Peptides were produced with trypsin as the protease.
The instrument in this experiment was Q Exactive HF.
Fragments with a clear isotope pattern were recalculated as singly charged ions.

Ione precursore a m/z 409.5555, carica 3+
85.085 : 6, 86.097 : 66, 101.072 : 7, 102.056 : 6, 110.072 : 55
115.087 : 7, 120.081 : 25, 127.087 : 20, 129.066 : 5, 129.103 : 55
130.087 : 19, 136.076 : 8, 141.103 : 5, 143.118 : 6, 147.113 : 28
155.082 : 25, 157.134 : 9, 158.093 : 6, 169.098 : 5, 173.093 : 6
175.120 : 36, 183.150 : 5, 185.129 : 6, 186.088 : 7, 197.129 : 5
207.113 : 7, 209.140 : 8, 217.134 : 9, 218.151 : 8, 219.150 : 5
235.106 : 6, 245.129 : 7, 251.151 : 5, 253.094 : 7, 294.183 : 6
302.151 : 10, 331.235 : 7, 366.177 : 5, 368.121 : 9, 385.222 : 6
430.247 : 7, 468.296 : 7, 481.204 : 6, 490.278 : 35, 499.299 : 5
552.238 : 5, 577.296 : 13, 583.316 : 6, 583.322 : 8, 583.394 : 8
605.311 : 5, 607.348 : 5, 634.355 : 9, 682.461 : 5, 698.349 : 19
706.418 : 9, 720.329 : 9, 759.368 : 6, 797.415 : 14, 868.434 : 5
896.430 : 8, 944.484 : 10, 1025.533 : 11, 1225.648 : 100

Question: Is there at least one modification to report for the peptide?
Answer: No, there is none to report.

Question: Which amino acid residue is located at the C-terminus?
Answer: K = lysine.

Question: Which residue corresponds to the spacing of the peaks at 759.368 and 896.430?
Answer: The observed gap, 137.062, agrees with the residue mass of histidine (H), 137.059.

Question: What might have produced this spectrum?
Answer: KGPFVDDHLAK
Chance of being right: 0.99

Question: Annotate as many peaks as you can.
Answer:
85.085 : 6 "unknown", 86.097 : 66 "L/I immonium", 101.072 : 7 "unknown", 102.056 : 6 "unknown", 110.072 : 55 "H immonium"
115.087 : 7 "unknown", 120.081 : 25 "F immonium", 127.087 : 20 "unknown", 129.066 : 5 "unknown", 129.103 : 55 "y1-H2O"
130.087 : 19 "y1-NH3", 136.076 : 8 "unknown", 141.103 : 5 "unknown", 143.118 : 6 "unknown", 147.113 : 28 "y1"
155.082 : 25 "unknown", 157.134 : 9 "unknown", 158.093 : 6 "unknown", 169.098 : 5 "b2-NH3", 173.093 : 6 "unknown"
175.120 : 36 "unknown", 183.150 : 5 "unknown", 185.129 : 6 "unknown", 186.088 : 7 "unknown", 197.129 : 5 "unknown"
207.113 : 7 "b4-NH3++", 209.140 : 8 "unknown", 217.134 : 9 "unknown", 218.151 : 8 "y2", 219.150 : 5 "unknown"
235.106 : 6 "unknown", 245.129 : 7 "unknown", 251.151 : 5 "unknown", 253.094 : 7 "unknown", 294.183 : 6 "unknown"
302.151 : 10 "internal GPF", 331.235 : 7 "y3", 366.177 : 5 "internal DHL", 368.121 : 9 "internal DDH", 385.222 : 6 "unknown"
430.247 : 7 "b4", 468.296 : 7 "y4", 481.204 : 6 "internal DDHL", 490.278 : 35 "unknown", 499.299 : 5 "unknown"
552.238 : 5 "unknown", 577.296 : 13 "unknown", 583.316 : 6 "unknown", 583.322 : 8 "y5", 583.394 : 8 "unknown"
605.311 : 5 "unknown", 607.348 : 5 "unknown", 634.355 : 9 "unknown", 682.461 : 5 "unknown", 698.349 : 19 "y6"
706.418 : 9 "unknown", 720.329 : 9 "unknown", 759.368 : 6 "b7", 797.415 : 14 "y7", 868.434 : 5 "a8"
896.430 : 8 "b8", 944.484 : 10 "y8", 1025.533 : 11 "unknown", 1225.648 : 100 "unknown"

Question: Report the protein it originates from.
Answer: Small ribosomal subunit protein uS19 (rpsS, A0ABY3Z4J7), residues 7 to 17.

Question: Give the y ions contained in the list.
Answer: y1, y2, y3, y4, y5, y6, y7 and y8.

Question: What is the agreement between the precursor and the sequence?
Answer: Referenced to the computed m/z of 409.5558, the error is -0.7 ppm.